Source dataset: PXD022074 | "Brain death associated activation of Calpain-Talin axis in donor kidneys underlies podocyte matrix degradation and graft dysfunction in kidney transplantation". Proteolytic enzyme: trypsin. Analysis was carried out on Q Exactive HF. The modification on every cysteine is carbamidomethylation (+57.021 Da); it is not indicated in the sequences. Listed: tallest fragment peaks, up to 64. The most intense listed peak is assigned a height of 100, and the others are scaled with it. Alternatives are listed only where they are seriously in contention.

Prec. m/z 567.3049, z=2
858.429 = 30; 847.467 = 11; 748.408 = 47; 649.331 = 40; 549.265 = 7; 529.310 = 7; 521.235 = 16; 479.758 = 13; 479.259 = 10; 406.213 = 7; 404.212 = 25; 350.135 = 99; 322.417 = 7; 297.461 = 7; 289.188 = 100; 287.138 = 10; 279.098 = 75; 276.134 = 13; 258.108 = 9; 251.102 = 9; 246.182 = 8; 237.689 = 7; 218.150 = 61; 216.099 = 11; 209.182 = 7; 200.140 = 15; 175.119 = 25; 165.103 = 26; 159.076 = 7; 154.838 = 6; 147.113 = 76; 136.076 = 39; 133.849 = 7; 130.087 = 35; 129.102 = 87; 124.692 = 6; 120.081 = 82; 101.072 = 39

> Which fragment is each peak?
147.113 is y1 +K; 246.182 is y2 +V; 406.213 is y3 +C; 521.235 is y4 +D; 649.331 is y5 +K; 748.408 is y6 +V; 847.467 is y7 +V; 159.076 is b2 +AS; 287.138 is b3 +Q; 129.102 is y1-H2O; 130.087 is y1-NH3; 479.259 is y8-H2O++; 479.758 is y8-NH3++; 101.072 is Q immonium

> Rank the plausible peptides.
ASQVVKDCVK
Conf.: 0.99
Also possible: none found

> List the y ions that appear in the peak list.
y1, y2, y3, y4, y5, y6 and y7.

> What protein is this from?
Protein unc-13 homolog A (UNC13A, Q9UPW8), residues 992 to 1001; it is shared, with other genes numbering 1.